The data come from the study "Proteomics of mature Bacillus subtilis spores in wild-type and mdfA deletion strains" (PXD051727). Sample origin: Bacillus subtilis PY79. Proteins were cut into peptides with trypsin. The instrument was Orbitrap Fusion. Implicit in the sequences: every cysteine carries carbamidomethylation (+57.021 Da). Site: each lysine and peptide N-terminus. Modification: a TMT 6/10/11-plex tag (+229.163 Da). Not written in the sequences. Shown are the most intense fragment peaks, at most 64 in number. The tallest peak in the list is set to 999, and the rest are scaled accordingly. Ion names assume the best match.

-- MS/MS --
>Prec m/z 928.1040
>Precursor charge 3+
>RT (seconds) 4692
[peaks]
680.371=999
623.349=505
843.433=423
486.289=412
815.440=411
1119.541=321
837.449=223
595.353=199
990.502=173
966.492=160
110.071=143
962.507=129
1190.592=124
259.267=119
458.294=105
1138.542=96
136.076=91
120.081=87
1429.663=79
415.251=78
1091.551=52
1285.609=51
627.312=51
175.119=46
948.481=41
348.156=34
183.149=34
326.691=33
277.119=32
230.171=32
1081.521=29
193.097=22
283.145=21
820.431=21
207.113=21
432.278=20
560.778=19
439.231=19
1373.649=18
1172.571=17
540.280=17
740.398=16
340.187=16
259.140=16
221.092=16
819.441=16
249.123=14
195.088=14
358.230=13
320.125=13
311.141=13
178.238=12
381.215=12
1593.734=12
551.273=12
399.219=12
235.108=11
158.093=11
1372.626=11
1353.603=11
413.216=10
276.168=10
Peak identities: y1 +R at 175.119, y2 +T at 276.168, y3 +Y at 439.231, y4 +T at 540.280, y5 +S at 627.312, y6 +I at 740.398, y7 +P at 837.449, y8 +E at 966.492, y9 +D at 1081.521, y10 +G at 1138.542, y11 +F at 1285.609, y13 +GS at 1429.663, b2 +GA at 358.230, b3 +G at 415.251, b4 +A at 486.289, b5 +H at 623.349, b6 +G at 680.371, b7 +Y at 843.433, b8 +F at 990.502, b9 +E at 1119.541, b10 +A at 1190.592, y1-17 at 158.093, y2-17 at 259.140, y7-18 at 819.441, y8-18 at 948.481, b7-18^2 at 413.216, b9-18^2 at 551.273, b10-18 at 1172.571, a4 at 458.294, a5 at 595.353, a7 at 815.440, a8 at 962.507, a9 at 1091.551, internal-GY-28 at 193.097, internal-HG at 195.088, internal-AY-28 at 207.113, internal-GY at 221.092, internal-AY at 235.108, internal-FE-28 at 249.123, internal-FE at 277.119, internal-YF-28 at 283.145, internal-YF at 311.141, internal-FGD at 320.125, internal-EPI at 340.187, internal-FEA at 348.156, imm H at 110.071, imm F at 120.081, imm Y at 136.076, whole tag at 230.171
Ranking: {"GAGAHGYFEAYGSFGDEPISTYTR": 0.99}
Mods: only the fixed ones
Chemical formula: C123[13C]4H177N30[15N]O40
Calculated monoisotopic mass: 2781.2874 Da
Explained intensity: 94%
Bond coverage: 21 of 23
Protein match: Catalase X (katX, P94377)
Protein positions: 86-109
Species: Bacillus subtilis
Observed mass: 2781.290 Da
Residues whose order the peaks leave open: G1-A2, G12-S13